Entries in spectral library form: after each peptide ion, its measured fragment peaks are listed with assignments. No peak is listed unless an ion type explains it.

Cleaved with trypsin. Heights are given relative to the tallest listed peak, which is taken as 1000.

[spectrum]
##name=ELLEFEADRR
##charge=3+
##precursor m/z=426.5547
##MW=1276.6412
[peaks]
102.055 / 189 = a1
112.087 / 53 = Imm-R-NH3
120.081 / 365 = Imm-F
175.117 / 265 = y1
215.139 / 504 = a2
225.124 / 67 = b2-H2O
243.134 / 165 = b2
249.124 / 103 = int EF-CO
277.119 / 69 = int EF
314.195 / 37 = y2-NH3
331.220 / 492 = y2
338.206 / 24 = b3-H2O
388.691 / 24 = y6-NH3 2+
429.221 / 39 = y3-NH3
552.279 / 338 = b9 2+
629.302 / 77 = y5-NH3
646.325 / 156 = y5
776.371 / 97 = y6-NH3
793.396 / 755 = y6
904.427 / 441 = y7-H2O
922.439 / 1000 = y7
1035.524 / 963 = y8
1148.612 / 75 = y9
Reliability: 99%

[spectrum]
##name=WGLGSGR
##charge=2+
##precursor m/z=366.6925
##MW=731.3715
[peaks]
159.091 / 573 = Imm-W
175.119 / 89 = y1
215.115 / 31 = y2-NH3
232.141 / 32 = y2
244.109 / 96 = b2
319.172 / 41 = y3
376.194 / 399 = y4
489.279 / 298 = y5
529.274 / 50 = y6-NH3
546.300 / 1000 = y6
Reliability: 99%